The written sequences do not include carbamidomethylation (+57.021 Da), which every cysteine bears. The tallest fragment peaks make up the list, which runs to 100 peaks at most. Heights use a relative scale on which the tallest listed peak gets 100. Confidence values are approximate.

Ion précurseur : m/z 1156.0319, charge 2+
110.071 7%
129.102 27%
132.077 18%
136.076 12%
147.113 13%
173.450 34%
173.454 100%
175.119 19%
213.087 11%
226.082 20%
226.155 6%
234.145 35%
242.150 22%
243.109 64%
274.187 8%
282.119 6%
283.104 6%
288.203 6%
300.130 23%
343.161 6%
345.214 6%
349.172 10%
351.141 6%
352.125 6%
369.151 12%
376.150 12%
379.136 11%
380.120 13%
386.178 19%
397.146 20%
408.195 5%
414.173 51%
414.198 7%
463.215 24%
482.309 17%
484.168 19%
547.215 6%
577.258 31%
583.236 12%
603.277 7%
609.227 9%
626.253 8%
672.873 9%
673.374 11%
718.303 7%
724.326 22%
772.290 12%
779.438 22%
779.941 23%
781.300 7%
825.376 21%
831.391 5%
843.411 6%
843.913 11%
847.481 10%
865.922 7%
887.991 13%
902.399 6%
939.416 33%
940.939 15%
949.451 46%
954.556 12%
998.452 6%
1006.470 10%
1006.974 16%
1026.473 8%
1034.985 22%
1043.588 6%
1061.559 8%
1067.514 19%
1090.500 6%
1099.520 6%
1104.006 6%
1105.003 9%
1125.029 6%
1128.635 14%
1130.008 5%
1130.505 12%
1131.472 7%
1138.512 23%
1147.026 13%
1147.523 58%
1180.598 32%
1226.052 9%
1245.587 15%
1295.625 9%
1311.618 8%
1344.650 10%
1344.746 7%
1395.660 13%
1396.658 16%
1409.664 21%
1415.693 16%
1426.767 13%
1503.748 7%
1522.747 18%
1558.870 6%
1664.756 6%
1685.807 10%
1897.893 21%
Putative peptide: NQGNPDYLNDLKNTFNNDSK [99%]
Chemical formula: C97H147N29O37
Theoretical neutral mass: 2310.0513 Da
Intensity explained: 56%
Protein: Uncharacterized protein (SMUL_2016, A0AA86APK9)
Protein positions: 29-48
Measured neutral mass: 2310.049 Da
Identified fragments:
243.11	b2
1147.52	p-17^2
414.17	b4
949.45	y16^2
234.15	y2
939.42	y8
1180.60	y10
577.26	y5
129.10	y1-18
463.22	y4
300.13	b3
1034.99	y18^2
724.33	y6
825.38	y7
1897.89	y16
1409.66	y12
397.15	b4-17
226.08	b2-17
386.18	a4
1067.51	y9
1522.75	y13
1006.97	y17^2 13C
940.94	y16-17^2
147.11	y1
1147.03	p-18^2
772.29	b7-17
376.15	int PDY
136.08	imm Y
843.91	y14^2 13C
213.09	int PD
1685.81	y14
1006.47	y17^2
349.17	y3
1295.63	y11
609.23	b6-17
1026.47	y18-17^2
626.25	b6
603.28	int PDYLN
1131.47	b10
718.30	int PDYLND
843.41	y14^2
282.12	b3-18
1090.50	y19-17^2
343.16	int LND
283.10	b3-17
902.40	b8

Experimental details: Species in the dataset: Sulfurospirillum multivorans and Sulfurospirillum cavolei NBRC 109482. The peptides come from proteins digested with trypsin. Instrument: Orbitrap Fusion (fragmentation by HCD).